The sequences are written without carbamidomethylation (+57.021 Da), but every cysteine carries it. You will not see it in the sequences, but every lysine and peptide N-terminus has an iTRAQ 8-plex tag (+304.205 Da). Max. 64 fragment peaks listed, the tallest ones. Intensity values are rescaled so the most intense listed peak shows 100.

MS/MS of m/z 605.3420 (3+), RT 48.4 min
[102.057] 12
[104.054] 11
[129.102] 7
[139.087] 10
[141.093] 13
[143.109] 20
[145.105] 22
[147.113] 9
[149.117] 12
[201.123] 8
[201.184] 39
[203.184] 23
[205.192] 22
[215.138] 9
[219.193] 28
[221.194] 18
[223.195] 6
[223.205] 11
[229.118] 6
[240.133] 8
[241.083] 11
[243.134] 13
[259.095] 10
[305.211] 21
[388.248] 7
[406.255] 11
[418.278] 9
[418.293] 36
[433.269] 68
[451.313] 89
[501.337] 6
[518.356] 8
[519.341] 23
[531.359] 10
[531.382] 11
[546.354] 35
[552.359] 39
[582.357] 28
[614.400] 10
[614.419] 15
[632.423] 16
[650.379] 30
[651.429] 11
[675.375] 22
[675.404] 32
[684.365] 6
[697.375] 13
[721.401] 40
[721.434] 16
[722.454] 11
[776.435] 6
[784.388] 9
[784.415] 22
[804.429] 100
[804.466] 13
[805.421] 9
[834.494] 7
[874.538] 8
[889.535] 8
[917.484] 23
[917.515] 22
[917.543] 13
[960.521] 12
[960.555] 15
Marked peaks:
* 451.313 = y(1) +K
* 582.357 = y(2) +M
* 697.375 = y(3) +D
* 784.415 = y(4) +S
* 433.269 = b(1) +Q
* 546.354 = b(2) +L
* 675.404 = b(3) +E
* 804.429 = b(4) +E
* 917.515 = b(5) +L
* 518.356 = a(2)
* 104.054 = M immonium
* 305.211 = tag ion
Top candidate: QLEELLSDMK
Match confidence: confident
Modifications: only the fixed ones
Mass error: -4.1 ppm
Intensity explained: 37%
Backbone bonds with an ion: 9 of 9
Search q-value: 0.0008
Residues whose order the peaks leave open: none

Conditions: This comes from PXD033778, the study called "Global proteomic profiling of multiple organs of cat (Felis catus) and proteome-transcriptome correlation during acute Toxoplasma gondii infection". Organism(s): Felis catus. Sample conditions: time: 7 days post-infection. The proteins had been digested by trypsin. The spectra were recorded on TripleTOF 5600.